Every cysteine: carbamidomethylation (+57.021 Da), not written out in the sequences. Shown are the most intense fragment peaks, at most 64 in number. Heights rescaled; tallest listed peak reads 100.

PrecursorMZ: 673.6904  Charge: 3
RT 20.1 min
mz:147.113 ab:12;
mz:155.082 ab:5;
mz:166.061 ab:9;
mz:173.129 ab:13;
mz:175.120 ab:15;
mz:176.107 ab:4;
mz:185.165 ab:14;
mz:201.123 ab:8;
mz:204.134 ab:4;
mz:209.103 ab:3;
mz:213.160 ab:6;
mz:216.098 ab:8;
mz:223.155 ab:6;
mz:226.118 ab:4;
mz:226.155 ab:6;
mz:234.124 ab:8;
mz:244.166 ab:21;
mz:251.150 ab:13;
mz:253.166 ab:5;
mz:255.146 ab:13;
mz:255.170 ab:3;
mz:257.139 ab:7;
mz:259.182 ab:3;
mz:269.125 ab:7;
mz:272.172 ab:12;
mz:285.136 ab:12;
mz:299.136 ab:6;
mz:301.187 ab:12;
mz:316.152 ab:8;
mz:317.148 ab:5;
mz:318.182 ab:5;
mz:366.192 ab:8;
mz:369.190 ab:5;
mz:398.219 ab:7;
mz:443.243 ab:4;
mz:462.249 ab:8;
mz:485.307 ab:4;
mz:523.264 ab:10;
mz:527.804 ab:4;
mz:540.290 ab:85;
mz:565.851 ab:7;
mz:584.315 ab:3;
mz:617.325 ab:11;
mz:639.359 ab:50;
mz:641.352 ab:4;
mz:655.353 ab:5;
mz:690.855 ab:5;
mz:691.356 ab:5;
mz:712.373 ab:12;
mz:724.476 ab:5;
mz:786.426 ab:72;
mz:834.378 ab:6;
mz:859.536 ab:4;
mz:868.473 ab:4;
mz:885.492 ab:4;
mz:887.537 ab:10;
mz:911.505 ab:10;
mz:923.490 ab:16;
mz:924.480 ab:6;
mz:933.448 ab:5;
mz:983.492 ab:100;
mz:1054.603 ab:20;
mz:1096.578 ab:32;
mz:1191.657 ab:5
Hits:
  LRNEAAGVGDIHFVPGNPR, 0.99
Formula: C88H139N29O26 | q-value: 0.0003 | Protein match: Putative TonB-dependent receptor (NITMOv2_0566, A0A0K2G8T2) | Location: 657-675 | Organism: Nitrospira moscoviensis | Stretches of unproven order: L1-E4, V8-G9, G16-N17
Explained peaks:
155.082	internal PG
175.120	y1+
223.155	internal IH-CO
251.150	internal IH
253.166	b2-NH3+
255.146	y2-NH3+
257.139	b4++
269.125	internal PGN
272.172	y2+
285.136	internal HF
369.190	y3-NH3+
398.219	internal IHF
443.243	y4+
462.249	y8++
523.264	y5-NH3+
540.290	y5+
584.315	b5+
617.325	b12++
639.359	y6+
655.353	b6+
690.855	b13++
691.356	b13++ iso1
712.373	b7+
786.426	y7+
868.473	b9+
923.490	y8+
983.492	b10+
1096.578	b11+

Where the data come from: The biological source of the sample is Nitrospira moscoviensis. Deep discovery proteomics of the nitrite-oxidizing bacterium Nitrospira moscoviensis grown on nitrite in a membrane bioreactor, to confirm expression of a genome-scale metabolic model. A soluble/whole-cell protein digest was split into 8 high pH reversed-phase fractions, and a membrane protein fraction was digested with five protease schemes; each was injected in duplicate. The sample: strain: M-1; genome: NZ_CP011801.1; material: cells; medium: NOB mineral salts medium with nitrite; setting: membrane bioreactor, steady state; extract: membrane protein fraction (DDM solubilised). The peptides result from digestion with trypsin. The peptides were measured on Q Exactive.